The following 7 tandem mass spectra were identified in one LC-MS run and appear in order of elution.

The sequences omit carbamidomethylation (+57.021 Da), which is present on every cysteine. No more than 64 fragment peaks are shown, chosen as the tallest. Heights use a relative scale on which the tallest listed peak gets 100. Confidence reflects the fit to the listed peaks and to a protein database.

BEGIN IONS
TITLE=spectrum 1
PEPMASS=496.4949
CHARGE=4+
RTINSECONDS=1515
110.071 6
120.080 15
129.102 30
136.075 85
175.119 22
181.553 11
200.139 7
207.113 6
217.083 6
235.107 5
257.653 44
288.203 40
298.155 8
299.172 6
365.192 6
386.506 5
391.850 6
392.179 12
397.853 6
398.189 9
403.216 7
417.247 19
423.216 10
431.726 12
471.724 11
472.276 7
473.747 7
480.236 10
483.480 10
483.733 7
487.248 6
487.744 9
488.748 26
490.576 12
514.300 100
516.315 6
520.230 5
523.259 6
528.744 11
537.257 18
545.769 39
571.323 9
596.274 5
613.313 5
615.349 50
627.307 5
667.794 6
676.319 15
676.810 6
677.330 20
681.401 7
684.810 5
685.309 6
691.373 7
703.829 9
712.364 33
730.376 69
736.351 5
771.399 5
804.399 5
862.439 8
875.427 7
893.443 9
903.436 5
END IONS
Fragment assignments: 175.119 y1, 288.203 y2, 417.247 y3, 514.300 y4, 257.653 y4^2, 615.349 y5, 730.376 y6, 893.443 y7, 200.139 b2, 691.373 b6, 862.439 b8, 431.726 b8^2, 488.748 b9^2, 545.769 b10^2, 627.307 b11^2, 684.810 b12^2, 299.172 y5-H2O^2, 712.364 y6-H2O, 875.427 y7-H2O, 423.216 b8-NH3^2, 480.236 b9-NH3^2, 537.257 b10-NH3^2, 207.113 internal SF-CO, 217.083 internal DT, 235.107 internal SF, 120.080 imm F, 136.075 imm Y, 685.309 b12^2 M+1
Candidate peptides:
  KAKSFEGNNNYDTPELR | 99%
PTMs: none | Calculated monoisotopic mass: 1981.9494 Da | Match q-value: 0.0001 | Taxon: Homo sapiens

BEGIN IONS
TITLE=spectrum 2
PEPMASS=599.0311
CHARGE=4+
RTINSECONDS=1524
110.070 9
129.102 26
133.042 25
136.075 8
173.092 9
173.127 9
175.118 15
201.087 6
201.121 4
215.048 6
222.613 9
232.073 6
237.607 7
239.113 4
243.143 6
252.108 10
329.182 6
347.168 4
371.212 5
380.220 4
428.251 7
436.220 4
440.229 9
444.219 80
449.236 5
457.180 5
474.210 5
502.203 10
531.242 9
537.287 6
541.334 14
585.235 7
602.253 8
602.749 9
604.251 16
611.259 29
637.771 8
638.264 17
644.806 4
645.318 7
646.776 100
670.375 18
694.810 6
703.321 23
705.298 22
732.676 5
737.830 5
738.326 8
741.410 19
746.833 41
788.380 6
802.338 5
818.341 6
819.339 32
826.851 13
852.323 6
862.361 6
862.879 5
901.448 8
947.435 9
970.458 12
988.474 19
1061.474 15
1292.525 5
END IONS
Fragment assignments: 175.118 y1, 347.168 y3, 444.219 y4, 222.613 y4^2, 604.251 y5, 705.298 y6, 819.339 y7, 947.435 y8, 1061.474 y9, 531.242 y9^2, 611.259 y10^2, 646.776 y11^2, 703.321 y12^2, 746.833 y13^2, 826.851 y14^2, 862.361 y15^2, 201.087 b2, 329.182 b3, 428.251 b4, 541.334 b5, 670.375 b6, 741.410 b7, 371.212 b7^2, 901.448 b8, 988.474 b9, 602.253 y10-H2O^2, 602.749 y10-NH3^2, 637.771 y11-H2O^2, 638.264 y11-NH3^2, 694.810 y12-NH3^2, 737.830 y13-H2O^2, 738.326 y13-NH3^2, 818.341 y14-NH3^2, 970.458 b9-H2O, 173.092 a2, 173.127 internal SI-CO, 201.121 internal SI, 232.073 internal AC, 243.143 internal NK, 474.210 internal ACNK, 133.042 imm C(cam)
Candidate peptides:
  AEKVLEACSIACNKNTCPGDR | 99%
PTMs: only the fixed ones | Calculated monoisotopic mass: 2392.0933 Da | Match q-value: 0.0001 | Taxon: Homo sapiens

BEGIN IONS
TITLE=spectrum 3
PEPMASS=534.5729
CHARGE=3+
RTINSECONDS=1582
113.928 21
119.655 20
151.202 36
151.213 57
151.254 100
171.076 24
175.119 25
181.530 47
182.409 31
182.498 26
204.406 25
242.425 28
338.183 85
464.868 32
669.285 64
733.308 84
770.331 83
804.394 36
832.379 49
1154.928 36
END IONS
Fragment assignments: 175.119 y1, 338.183 y2, 669.285 y5, 770.331 y6, 733.308 b7, 832.379 b8
Candidate peptides:
  MRMAEGGVTSEDYR | 90%
PTMs: none | Calculated monoisotopic mass: 1600.6974 Da | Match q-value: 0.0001 | Taxon: Homo sapiens

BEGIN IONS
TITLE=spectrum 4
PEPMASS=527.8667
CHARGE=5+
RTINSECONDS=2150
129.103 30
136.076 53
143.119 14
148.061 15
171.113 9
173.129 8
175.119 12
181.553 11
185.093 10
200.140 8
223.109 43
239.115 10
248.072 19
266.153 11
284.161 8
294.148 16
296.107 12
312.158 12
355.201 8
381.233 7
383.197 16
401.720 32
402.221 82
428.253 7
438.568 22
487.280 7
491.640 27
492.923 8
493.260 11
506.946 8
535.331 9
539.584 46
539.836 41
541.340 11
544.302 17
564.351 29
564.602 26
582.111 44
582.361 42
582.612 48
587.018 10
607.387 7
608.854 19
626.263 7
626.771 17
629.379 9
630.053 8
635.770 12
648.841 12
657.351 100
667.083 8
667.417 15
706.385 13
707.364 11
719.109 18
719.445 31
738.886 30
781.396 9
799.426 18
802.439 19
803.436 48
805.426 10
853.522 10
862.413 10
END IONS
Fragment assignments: 175.119 y1, 487.280 y8^2, 544.302 y9^2, 657.351 y11^2, 438.568 y11^3, 738.886 y12^2, 492.923 y12^3, 862.413 y14^2, 200.140 b2, 428.253 b4, 541.340 b5, 799.426 b7, 648.841 y11-NH3^2, 312.158 b3-NH3, 136.076 imm Y, 493.260 y12^3 M+1
Candidate peptides:
  AKEVLEEISCYPENNDAKELKR | 90%
PTMs: only the fixed ones | Calculated monoisotopic mass: 2634.2959 Da | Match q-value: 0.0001 | Taxon: Homo sapiens

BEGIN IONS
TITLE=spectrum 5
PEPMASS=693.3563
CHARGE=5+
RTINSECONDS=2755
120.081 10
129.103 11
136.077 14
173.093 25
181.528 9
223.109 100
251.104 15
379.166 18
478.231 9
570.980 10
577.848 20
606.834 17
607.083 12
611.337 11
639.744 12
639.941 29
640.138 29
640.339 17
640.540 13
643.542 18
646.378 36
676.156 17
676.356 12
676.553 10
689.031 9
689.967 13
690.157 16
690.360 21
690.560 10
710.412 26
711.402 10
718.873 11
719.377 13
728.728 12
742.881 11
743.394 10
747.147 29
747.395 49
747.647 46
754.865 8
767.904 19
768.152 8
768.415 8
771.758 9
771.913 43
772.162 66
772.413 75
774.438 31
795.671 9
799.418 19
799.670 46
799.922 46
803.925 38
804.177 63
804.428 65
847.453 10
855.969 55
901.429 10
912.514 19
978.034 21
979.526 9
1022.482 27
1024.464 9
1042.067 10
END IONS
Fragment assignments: 577.848 y9^2, 646.378 y10^2, 710.412 y11^2, 774.438 y12^2, 855.969 y13^2, 570.980 y13^3, 912.514 y14^2, 978.034 y15^2, 1042.067 y16^2, 728.728 y17^3, 251.104 b2, 379.166 b3, 478.231 b4, 1022.482 b8, 754.865 b12^2, 847.453 y13-NH3^2, 223.109 a2, 136.077 imm Y
Candidate peptides:
  SYQVICRDEKTQMIYQQHQSWLRPVLR | 99%
PTMs: only the fixed ones | Calculated monoisotopic mass: 3461.7449 Da | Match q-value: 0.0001 | Taxon: Homo sapiens

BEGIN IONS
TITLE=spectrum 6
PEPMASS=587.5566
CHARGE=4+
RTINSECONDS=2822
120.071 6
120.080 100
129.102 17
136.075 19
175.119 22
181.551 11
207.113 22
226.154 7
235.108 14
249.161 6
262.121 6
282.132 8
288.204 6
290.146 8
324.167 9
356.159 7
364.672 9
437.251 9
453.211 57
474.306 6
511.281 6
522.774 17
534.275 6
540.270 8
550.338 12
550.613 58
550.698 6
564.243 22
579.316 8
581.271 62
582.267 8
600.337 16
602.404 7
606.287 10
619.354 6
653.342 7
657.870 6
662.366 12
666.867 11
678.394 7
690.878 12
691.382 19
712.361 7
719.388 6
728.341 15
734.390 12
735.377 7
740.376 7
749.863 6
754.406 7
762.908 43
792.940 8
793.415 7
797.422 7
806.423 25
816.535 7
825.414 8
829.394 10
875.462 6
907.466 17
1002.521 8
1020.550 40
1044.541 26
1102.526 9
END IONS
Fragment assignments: 175.119 y1, 290.146 y2, 453.211 y3, 581.271 y4, 728.341 y5, 364.672 y5^2, 829.394 y6, 1102.526 y9, 324.167 b3, 437.251 b4, 550.338 b5, 678.394 b6, 793.415 b7, 907.466 b8, 1020.550 b9, 666.867 b12^2, 564.243 y4-NH3, 282.132 y4-H2O^2, 356.159 y5-NH3^2, 712.361 y12-NH3^2, 657.870 b12-H2O^2, 875.462 b16-NH3^2, 226.154 internal PK, 600.337 internal PKSVST, 120.080 imm F, 136.075 imm Y
Candidate peptides:
  VSHLLQDNLPKSVSTFQYDR | 99%
PTMs: none | Calculated monoisotopic mass: 2346.1968 Da | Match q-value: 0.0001 | Taxon: Homo sapiens

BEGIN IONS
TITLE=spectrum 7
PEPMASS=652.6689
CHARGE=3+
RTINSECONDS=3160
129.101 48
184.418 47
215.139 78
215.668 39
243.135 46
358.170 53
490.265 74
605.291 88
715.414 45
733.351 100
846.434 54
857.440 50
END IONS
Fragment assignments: 490.265 y4, 605.291 y5, 733.351 y6, 846.434 y7, 857.440 y15^2, 243.135 b2, 358.170 y6-H2O^2, 215.139 a2
Candidate peptides:
  ELLDEKGPEVLQDSLDR | 90%
PTMs: none | Calculated monoisotopic mass: 1954.9848 Da | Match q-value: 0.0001

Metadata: Organism(s): Homo sapiens. Experimental condition: strain: HAP1; material: cells; genotype: ADO knockout, transfected with JUNB-FLAG plasmid; health: chronic myelogenous leukemia derived cell line; treatment: non-targeting control siRNA; dose: 25 nM siRNA; medium: IMDM; extract: JUNB-FLAG immunoprecipitation (Flag-Trap), Arg-C digest. MS/MS on Orbitrap Eclipse, fragmentation by HCD.